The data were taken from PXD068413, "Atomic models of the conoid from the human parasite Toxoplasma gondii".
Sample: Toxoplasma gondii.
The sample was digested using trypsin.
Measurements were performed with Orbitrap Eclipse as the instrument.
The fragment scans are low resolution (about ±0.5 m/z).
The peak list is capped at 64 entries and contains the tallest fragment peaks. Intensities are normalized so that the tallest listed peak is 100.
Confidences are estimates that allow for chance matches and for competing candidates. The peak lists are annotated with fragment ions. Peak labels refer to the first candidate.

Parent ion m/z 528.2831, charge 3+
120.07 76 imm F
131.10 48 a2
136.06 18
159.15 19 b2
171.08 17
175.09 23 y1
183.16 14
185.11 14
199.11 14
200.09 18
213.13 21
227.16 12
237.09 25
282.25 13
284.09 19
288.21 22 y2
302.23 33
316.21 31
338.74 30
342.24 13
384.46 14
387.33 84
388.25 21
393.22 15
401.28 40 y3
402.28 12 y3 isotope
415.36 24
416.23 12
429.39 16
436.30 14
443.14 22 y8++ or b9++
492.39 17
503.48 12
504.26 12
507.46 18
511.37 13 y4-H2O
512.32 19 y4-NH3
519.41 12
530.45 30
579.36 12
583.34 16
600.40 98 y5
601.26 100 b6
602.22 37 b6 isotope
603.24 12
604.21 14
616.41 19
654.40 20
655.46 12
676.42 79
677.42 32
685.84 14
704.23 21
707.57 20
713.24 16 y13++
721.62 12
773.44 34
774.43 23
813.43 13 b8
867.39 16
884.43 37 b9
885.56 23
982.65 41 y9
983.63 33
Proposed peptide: SAFGHTPDAVAQLLR
Estimated confidence: high, 99%
Not ruled out: none found
Modified residues: none
Formula: C70H111N21O21
Calculated monoisotopic mass: 1581.8263 Da
Measured neutral mass: 1581.827 Da